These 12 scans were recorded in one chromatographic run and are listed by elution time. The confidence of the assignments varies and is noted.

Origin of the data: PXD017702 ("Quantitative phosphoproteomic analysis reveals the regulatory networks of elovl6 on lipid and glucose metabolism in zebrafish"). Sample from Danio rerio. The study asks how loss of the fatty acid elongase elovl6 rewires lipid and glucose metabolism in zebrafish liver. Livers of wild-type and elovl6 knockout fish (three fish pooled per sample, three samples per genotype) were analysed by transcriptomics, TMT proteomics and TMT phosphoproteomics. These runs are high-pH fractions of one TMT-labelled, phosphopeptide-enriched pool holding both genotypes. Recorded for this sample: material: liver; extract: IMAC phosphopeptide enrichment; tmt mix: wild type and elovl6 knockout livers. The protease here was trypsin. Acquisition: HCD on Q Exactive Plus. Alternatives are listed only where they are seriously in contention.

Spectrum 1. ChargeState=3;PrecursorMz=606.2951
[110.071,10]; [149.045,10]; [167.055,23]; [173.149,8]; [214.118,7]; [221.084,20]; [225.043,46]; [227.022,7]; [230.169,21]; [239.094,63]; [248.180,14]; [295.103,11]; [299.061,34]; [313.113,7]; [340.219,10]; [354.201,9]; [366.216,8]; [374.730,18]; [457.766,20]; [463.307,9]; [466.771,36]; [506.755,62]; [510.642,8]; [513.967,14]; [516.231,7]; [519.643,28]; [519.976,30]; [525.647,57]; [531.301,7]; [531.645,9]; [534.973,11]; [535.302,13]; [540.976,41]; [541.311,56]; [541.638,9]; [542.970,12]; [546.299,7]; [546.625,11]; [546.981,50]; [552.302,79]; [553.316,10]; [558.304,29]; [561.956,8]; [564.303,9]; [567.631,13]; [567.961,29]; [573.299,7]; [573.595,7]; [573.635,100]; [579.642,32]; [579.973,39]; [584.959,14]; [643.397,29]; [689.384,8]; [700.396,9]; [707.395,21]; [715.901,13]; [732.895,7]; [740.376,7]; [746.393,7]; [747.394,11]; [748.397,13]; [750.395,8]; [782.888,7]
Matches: {"[TMT6plex]-HRRS[Phospho]PS[Phospho]PM[Oxidation]SK[TMT6plex]": 0.90}
Molecular formula: C64[13C]8H125N21[15N]2O25P2S
Backbone bonds with an ion: 3 of 9
From protein: Serine/arginine repetitive matrix protein 1 (srrm1, E7F1X7)
Location: 624-633
Order taken from the database: H1-R3, S4-S6, P7-M8, S9-K10
Labelled peaks: 110.071 Imm-H, 230.169 cleaved tag, 340.219 b3++, 354.201 y4++, 374.730 b4-H3PO4++, 463.307 y2, 506.755 b6-H3PO4++, 573.635 precursor-H3PO4+++, 584.959 precursor-CH4SO+++, 643.397 y4-CH4SO, 689.384 y4-H2O, 707.395 y4

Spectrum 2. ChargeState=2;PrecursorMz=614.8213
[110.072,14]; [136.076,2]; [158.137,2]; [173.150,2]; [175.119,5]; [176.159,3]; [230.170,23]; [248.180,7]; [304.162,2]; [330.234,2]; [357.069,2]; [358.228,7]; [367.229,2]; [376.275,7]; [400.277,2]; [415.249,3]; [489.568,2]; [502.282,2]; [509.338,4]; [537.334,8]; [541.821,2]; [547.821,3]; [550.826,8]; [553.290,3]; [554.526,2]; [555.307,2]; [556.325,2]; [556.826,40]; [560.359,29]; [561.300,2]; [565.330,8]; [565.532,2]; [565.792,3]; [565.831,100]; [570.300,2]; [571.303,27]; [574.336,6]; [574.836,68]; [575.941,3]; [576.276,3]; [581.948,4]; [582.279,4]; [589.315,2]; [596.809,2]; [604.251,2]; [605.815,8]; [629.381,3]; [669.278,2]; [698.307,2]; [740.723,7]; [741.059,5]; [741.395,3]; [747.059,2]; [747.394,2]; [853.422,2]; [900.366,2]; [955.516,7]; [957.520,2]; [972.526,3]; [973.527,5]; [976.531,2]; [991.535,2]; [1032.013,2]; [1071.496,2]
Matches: {"[TMT6plex]-QGSS[Phospho]PSK[TMT6plex]": 0.98}
Molecular formula: C43[13C]8H88N11[15N]2O19P
Backbone bonds with an ion: 5 of 6
From protein: Zinc finger, C3HC-type containing 1 (zc3hc1, Q08BA2)
Location: 221-227
Order taken from the database: P5-S6
Labelled peaks: 230.170 cleaved tag, 330.234 a1, 358.228 b1, 376.275 y1, 415.249 b2, 502.282 b3, 560.359 y3, 565.831 precursor-H3PO4++, 571.303 b4-H3PO4, 605.815 precursor-H2O++, 629.381 y4-H3PO4, 669.278 b4

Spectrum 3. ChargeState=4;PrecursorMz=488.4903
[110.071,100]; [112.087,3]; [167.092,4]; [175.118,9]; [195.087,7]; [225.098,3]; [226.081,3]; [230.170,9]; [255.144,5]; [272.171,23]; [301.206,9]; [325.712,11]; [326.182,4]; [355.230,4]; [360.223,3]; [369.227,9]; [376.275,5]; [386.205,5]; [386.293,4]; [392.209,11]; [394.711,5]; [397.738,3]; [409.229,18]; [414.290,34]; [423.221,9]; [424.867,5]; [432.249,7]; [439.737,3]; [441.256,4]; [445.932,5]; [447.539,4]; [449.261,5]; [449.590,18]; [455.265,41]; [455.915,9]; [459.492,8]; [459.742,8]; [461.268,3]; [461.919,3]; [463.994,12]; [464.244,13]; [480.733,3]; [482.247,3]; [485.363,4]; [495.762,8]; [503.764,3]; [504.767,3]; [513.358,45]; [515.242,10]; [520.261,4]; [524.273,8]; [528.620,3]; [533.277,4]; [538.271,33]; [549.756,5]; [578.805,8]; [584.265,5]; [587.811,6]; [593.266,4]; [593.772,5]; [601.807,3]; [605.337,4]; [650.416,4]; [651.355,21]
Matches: {"[TMT6plex]-ALVHSSS[Phospho]DGHIEHPR": 0.60, "[TMT6plex]-ALVHS[Phospho]SSDGHIEHPR": 0.25, "[TMT6plex]-ALVHSS[Phospho]SDGHIEHPR": 0.15}
The doubt is over which residue is modified.
From protein: TGF-beta-activated kinase 1 and MAP3K7-binding protein 3 isoform X1 (tab3, A0AC58G7T5)
Location: 105-119
Labelled peaks (best match): 110.071 Imm-H, 112.087 Imm-R-NH3, 167.092 int(GH-CO), 175.118 y1, 195.087 int(GH), 225.098 int(HS), 230.170 cleaved tag, 255.144 y2-NH3, 272.171 y2, 301.206 b1, 325.712 b4++, 326.182 y5++, 360.223 b5-H2O++, 369.227 b5++, 386.293 a2, 394.711 y6++, 409.229 y3, 414.290 b2, 423.221 y7++, 463.994 precursor-H3PO4++++, 464.244 precursor-H3PO4++++ M+1, 480.733 y8++, 485.363 a3, 504.767 b8-H3PO4++, 513.358 b3, 515.242 y9-H3PO4++, 520.261 y4-H2O, 533.277 b9-H3PO4++, 538.271 y4, 601.807 b10-H3PO4++, 650.416 b4, 651.355 y5

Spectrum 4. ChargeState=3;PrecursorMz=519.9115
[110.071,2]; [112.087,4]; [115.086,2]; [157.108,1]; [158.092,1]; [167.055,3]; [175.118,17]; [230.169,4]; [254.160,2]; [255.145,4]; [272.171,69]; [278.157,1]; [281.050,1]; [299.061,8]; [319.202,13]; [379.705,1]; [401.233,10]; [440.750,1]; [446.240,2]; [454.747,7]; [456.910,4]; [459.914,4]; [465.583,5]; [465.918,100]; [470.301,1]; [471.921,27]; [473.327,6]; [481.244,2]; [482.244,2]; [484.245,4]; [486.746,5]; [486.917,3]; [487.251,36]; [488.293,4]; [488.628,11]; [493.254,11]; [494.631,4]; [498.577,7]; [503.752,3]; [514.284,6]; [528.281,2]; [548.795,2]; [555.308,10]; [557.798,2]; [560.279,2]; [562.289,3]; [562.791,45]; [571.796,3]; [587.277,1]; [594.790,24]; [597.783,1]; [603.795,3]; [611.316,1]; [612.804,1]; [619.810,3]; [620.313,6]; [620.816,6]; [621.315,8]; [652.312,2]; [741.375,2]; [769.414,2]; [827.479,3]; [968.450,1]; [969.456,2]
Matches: {"[TMT6plex]-GGGPGM[Oxidation]GGRFS[Phospho]PR": 0.99}
Molecular formula: C59[13C]4H102N20[15N]O21PS
Backbone bonds with an ion: 6 of 12
From protein: Serine/arginine-rich splicing factor 5 (srsf5a, Q6TGT9)
Location: 79-91
Order taken from the database: G1-G3, P4-G5, M6-R9
Labelled peaks: 112.087 Imm-R-NH3, 157.108 y1-H2O, 158.092 y1-NH3, 175.118 y1, 230.169 cleaved tag, 254.160 y2-H2O, 255.145 y2-NH3, 272.171 y2, 379.705 y7-H3PO4++, 401.233 b3, 486.746 b9++, 487.251 precursor-H3PO4+++, 498.577 precursor-CH4SO+++, 555.308 b5, 560.279 b10++, 587.277 y12-H3PO4++, 594.790 b11-H3PO4++

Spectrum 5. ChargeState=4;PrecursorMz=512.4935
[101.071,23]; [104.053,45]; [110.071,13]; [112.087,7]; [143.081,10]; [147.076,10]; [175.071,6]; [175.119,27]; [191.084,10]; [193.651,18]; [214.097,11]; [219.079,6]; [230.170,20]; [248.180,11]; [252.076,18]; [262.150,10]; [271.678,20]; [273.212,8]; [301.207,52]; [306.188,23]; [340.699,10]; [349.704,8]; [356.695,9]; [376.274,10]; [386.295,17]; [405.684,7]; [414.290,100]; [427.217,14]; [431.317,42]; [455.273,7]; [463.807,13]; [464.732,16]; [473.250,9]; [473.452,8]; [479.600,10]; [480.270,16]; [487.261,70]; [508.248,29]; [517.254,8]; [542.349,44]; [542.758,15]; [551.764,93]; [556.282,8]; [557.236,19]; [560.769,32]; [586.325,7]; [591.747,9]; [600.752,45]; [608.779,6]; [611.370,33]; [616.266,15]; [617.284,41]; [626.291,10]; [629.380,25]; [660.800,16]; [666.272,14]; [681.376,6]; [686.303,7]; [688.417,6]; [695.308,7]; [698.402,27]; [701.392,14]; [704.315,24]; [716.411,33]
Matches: {"[TMT6plex]-AIQSSMSSSERS[Phospho]PGASR": 0.99}
Molecular formula: C75[13C]4H137N25[15N]O33PS
Backbone bonds with an ion: 11 of 16
From protein: Spectrin beta chain (sptbn2, A0AB32TRJ9)
Location: 2338-2354
Order taken from the database: S8-E10, R11-S12, P13-A15
Labelled peaks: 101.071 Imm-Q, 104.053 Imm-M, 112.087 Imm-R-NH3, 147.076 int(SS-CO), 175.071 int(SS), 175.119 y1, 191.084 int(SM-CO), 219.079 int(SM), 230.170 cleaved tag, 262.150 y2, 273.212 a1, 301.207 b1, 356.695 y7-H3PO4++, 386.295 a2, 405.684 y7++, 414.290 b2, 464.732 y9-H3PO4++, 487.261 y5, 508.248 y10-H3PO4++, 542.349 b3, 551.764 y11-H3PO4++, 556.282 y6-H3PO4, 557.236 y10++, 591.747 y11-H2O++, 600.752 y11++, 611.370 b4-H2O, 617.284 y12-H3PO4++, 629.380 b4, 660.800 y13-H3PO4++, 666.272 y12++, 688.417 a5, 698.402 b5-H2O, 704.315 y14-H3PO4++, 716.411 b5

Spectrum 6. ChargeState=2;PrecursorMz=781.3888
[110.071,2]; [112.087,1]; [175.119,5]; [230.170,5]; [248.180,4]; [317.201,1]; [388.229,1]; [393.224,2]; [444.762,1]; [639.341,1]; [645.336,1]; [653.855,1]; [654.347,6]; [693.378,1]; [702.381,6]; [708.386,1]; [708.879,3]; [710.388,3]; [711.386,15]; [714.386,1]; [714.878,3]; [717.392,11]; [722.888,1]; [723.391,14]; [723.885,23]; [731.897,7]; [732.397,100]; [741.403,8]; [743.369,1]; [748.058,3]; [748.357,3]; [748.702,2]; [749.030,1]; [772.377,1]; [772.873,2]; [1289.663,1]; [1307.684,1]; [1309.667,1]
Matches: {"[TMT6plex]-SNT[Phospho]LNRSSFAR": 0.35, "[TMT6plex]-SNTLNRSS[Phospho]FAR": 0.25, "[TMT6plex]-SNTLNRS[Phospho]SFAR": 0.20, "[TMT6plex]-S[Phospho]NTLNRSSFAR": 0.05}
The doubt is over which residue is modified.
Labelled peaks (best match): 112.087 Imm-R-NH3, 175.119 y1, 230.170 cleaved tag, 317.201 b1, 393.224 y3, 645.336 b10-H3PO4++, 723.391 y6, 732.397 precursor-H3PO4++, 741.403 b5-H3PO4, 772.377 precursor-H2O++, 772.873 precursor-NH3++, 1289.663 b10-H3PO4

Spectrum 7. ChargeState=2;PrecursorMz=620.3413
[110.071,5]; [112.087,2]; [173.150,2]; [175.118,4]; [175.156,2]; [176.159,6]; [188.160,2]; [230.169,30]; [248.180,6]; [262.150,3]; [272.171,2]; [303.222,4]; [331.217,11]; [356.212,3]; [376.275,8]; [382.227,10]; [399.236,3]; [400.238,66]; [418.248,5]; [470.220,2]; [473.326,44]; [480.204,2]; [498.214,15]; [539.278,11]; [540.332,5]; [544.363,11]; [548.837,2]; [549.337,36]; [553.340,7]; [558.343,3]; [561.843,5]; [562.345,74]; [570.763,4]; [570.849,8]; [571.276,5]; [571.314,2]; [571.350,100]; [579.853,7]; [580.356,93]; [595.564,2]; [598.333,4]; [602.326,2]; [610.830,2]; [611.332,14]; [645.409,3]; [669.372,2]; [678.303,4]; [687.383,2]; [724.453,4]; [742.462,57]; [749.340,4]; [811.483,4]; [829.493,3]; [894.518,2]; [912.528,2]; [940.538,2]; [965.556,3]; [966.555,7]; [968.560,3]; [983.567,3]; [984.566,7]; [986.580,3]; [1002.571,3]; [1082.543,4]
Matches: {"[TMT6plex]-TS[Phospho]PTAPK[TMT6plex]": 0.98}
Molecular formula: C46[13C]8H93N10[15N]2O18P
Backbone bonds with an ion: 6 of 6
Order taken from the database: none
Labelled peaks: 230.169 cleaved tag, 303.222 a1, 331.217 b1, 376.275 y1, 400.238 b2-H3PO4, 470.220 a2, 473.326 y2, 480.204 b2-H2O, 498.214 b2, 544.363 y3, 571.350 precursor-H3PO4++, 598.333 b4-H3PO4, 611.332 precursor-H2O++, 645.409 y4, 669.372 b5-H3PO4, 678.303 b4-H2O, 724.453 y5-H2O, 742.462 y5, 749.340 b5-H2O, 811.483 y6-H3PO4

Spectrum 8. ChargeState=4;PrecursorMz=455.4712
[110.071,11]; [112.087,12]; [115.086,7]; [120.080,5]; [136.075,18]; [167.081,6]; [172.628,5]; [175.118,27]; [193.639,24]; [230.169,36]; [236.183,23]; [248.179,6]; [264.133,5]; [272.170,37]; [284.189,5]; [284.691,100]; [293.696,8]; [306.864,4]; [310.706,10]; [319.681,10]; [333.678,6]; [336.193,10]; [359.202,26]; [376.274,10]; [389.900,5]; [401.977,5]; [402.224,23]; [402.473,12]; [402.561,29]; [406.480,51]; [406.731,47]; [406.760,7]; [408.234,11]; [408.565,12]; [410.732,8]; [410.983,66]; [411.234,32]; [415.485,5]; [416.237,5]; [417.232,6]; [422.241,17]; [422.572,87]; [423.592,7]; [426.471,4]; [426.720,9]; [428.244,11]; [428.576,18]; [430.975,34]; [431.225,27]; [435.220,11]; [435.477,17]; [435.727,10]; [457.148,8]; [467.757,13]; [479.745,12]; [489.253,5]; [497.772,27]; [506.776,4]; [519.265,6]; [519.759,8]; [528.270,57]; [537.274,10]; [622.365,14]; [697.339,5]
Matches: {"[TMT6plex]-RLS[Phospho]PPRNYS[Phospho]PSR": 0.95}
Molecular formula: C69[13C]4H122N23[15N]O26P2
Backbone bonds with an ion: 4 of 11
From protein: Serine/arginine repetitive matrix 2 (srrm2, F1QLP6)
Location: 918-929
Order taken from the database: L2-S3, P4-S9, P10-S11
Labelled peaks: 112.087 Imm-R-NH3, 136.075 Imm-Y, 175.118 y1, 193.639 b1++, 230.169 cleaved tag, 284.691 b3-H3PO4++, 333.678 b3++, 359.202 y3, 430.975 precursor-H3PO4++++, 431.225 y7-H3PO4++, 479.745 y8-H3PO4++, 528.270 y9-H3PO4++

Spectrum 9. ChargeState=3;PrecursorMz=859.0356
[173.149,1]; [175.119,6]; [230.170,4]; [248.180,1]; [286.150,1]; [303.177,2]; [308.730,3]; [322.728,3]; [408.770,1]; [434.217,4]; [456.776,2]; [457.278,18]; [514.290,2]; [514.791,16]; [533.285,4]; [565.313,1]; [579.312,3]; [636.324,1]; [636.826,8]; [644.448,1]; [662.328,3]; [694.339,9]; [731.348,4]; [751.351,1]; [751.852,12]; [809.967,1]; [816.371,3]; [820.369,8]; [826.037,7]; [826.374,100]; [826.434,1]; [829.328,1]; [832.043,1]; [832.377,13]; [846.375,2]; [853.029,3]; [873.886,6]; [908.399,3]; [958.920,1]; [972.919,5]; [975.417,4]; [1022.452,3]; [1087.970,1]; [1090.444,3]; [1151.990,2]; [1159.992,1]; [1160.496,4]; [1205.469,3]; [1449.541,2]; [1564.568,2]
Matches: {"[TMT6plex]-GK[TMT6plex]PGDDEDDDEDS[Phospho]EVMQR": 0.99}
Molecular formula: C94[13C]8H162N25[15N]2O46PS
Backbone bonds with an ion: 14 of 17
From protein: ATP-binding cassette sub-family F member 1 (abcf1, Q6NV15)
Location: 72-89
Order taken from the database: G1-K2, P3-D5
Labelled peaks: 175.119 y1, 230.170 cleaved tag, 286.150 y2-NH3, 303.177 y2, 322.728 b2++, 434.217 y3, 457.278 b5++, 514.791 b6++, 533.285 y4, 579.312 b7++, 636.826 b8++, 644.448 b2, 662.328 y5, 694.339 b9++, 731.348 y6-H3PO4, 751.852 b10++, 816.371 b11++, 826.374 precursor-H3PO4+++, 829.328 y6, 846.375 y7-H3PO4, 853.029 precursor-H2O+++, 873.886 b12++, 908.399 b13-H3PO4++, 972.919 b14-H3PO4++, 975.417 y8-H3PO4, 1022.452 b15-H3PO4++, 1087.970 b16-H3PO4++, 1090.444 y9-H3PO4, 1205.469 y10-H3PO4, 1449.541 y12-H3PO4, 1564.568 y13-H3PO4

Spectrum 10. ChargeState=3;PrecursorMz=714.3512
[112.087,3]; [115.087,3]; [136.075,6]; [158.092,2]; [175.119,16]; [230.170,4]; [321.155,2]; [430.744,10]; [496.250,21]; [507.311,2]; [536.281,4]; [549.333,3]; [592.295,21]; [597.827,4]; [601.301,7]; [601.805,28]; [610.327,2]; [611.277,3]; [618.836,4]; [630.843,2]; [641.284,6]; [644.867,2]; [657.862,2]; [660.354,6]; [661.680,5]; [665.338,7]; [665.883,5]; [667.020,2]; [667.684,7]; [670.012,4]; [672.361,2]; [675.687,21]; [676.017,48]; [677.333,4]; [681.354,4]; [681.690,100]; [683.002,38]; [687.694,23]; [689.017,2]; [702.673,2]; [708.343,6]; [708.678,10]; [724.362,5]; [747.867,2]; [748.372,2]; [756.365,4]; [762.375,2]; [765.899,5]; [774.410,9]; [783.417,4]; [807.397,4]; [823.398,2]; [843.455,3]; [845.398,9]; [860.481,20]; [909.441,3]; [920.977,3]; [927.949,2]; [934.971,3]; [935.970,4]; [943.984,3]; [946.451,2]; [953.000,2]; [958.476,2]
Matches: {"[TMT6plex]-YRPVDGYRT[Phospho]LDSAYR": 0.99}
Molecular formula: C89[13C]4H143N25[15N]O30P
Backbone bonds with an ion: 7 of 14
From protein: Catenin delta-1 isoform X1 (ctnnd1, A0A8M9Q686)
Location: 209-223
Order taken from the database: Y1-R2, P3-D5, G6-R8, S12-Y14
Labelled peaks: 112.087 Imm-R-NH3, 136.075 Imm-Y, 158.092 y1-NH3, 175.119 y1, 230.170 cleaved tag, 321.155 y2-NH3, 430.744 b5++, 496.250 y4, 549.333 b2, 592.295 y10-H3PO4++, 610.327 b8-NH3++, 611.277 y5, 618.836 b8++, 641.284 y10++, 660.354 b9-H3PO4++, 681.690 precursor-H3PO4+++, 708.343 precursor-H2O+++, 708.678 precursor-NH3+++, 724.362 y6, 747.867 y13-H3PO4++, 748.372 y13-H3PO4++ M+1, 774.410 b11-H3PO4++, 807.397 y7-H3PO4, 823.398 b11++, 843.455 b5-NH3, 860.481 b5, 934.971 b14-H3PO4++

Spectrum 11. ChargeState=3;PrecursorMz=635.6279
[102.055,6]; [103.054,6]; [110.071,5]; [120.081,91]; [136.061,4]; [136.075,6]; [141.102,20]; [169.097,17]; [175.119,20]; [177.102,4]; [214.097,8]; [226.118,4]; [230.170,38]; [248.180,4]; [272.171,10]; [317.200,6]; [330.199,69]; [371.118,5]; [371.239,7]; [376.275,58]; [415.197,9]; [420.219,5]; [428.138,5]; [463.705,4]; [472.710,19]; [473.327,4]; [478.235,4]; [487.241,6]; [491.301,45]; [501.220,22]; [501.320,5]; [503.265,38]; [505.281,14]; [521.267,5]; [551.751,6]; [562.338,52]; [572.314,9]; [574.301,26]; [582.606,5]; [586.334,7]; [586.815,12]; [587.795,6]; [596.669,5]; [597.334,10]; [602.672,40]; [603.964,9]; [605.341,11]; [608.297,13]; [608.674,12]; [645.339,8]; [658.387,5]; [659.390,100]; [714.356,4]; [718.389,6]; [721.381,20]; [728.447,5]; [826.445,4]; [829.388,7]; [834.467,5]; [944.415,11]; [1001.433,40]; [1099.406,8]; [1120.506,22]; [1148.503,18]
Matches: {"[TMT6plex]-TGDAAS[Phospho]DDGFPADK[TMT6plex]": 0.99}
Molecular formula: C72[13C]8H124N17[15N]2O32P
Backbone bonds with an ion: 8 of 13
From protein: Protein HEXIM1 (hexim1, A5D8S8)
Location: 61-74
Order taken from the database: T1-D3, S6-G9
Labelled peaks: 120.081 Imm-F, 141.102 int(PA-CO), 169.097 int(PA), 230.170 cleaved tag, 330.199 y4++, 376.275 y1, 491.301 y2, 503.265 b3, 562.338 y3, 574.301 b4, 645.339 b5, 659.390 y4, 714.356 b6-H3PO4, 829.388 b7-H3PO4, 944.415 b8-H3PO4, 1001.433 b9-H3PO4, 1099.406 b9, 1148.503 b10-H3PO4

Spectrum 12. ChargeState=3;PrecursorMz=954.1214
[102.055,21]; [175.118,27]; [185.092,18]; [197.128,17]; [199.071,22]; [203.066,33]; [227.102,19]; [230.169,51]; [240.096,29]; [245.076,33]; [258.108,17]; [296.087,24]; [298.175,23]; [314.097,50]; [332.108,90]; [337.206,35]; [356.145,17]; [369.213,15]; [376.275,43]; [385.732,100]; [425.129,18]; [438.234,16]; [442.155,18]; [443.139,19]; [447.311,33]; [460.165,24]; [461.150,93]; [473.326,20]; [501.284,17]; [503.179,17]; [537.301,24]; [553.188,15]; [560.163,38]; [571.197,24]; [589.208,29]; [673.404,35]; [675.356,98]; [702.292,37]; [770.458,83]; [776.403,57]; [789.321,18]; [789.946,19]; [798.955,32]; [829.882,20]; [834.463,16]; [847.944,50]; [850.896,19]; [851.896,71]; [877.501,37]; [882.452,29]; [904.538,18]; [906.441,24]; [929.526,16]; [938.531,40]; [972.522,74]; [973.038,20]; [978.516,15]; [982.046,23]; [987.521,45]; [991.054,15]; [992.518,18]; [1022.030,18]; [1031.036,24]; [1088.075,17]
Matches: {"[Acetyl]-SSDEQLSPLS[Phospho]PK[TMT6plex]TS[Phospho]PVTPFQQR": 0.90, "[Acetyl]-SSDEQLSPLS[Phospho]PK[TMT6plex]T[Phospho]SPVTPFQQR": 0.05}
The doubt is over which residue is modified.
Molecular formula: C115[13C]4H193N30[15N]O46P2
Backbone bonds with an ion: 10 of 21
From protein: Oxysterol-binding protein-related protein 3a isoform X1 (osbpl3a, A0AC58HY28)
Location: 2-23
Order taken from the database: S1-D3, P8-S10, P11-S14, P15-V16, P18-Q21
Labelled peaks (best match): 102.055 a1, 175.118 y1, 185.092 int(SP), 197.128 int(PV), 199.071 b2-H2O, 203.066 int(SD), 230.169 cleaved tag, 240.096 int(EQ-H2O), 245.076 int(DE), 258.108 int(EQ), 298.175 int(LSP), 314.097 b3-H2O, 332.108 b3, 443.139 b4-H2O, 460.165 int(SDEQ), 461.150 b4, 571.197 b5-H2O, 589.208 b5, 675.356 y5, 702.292 b6, 776.403 y6, 789.321 b7, 798.955 y12-H3PO4++, 847.944 y12++, 882.452 y13-H3PO4++, 972.522 y8, 987.521 y15-H3PO4++, 1031.036 y16-H3PO4++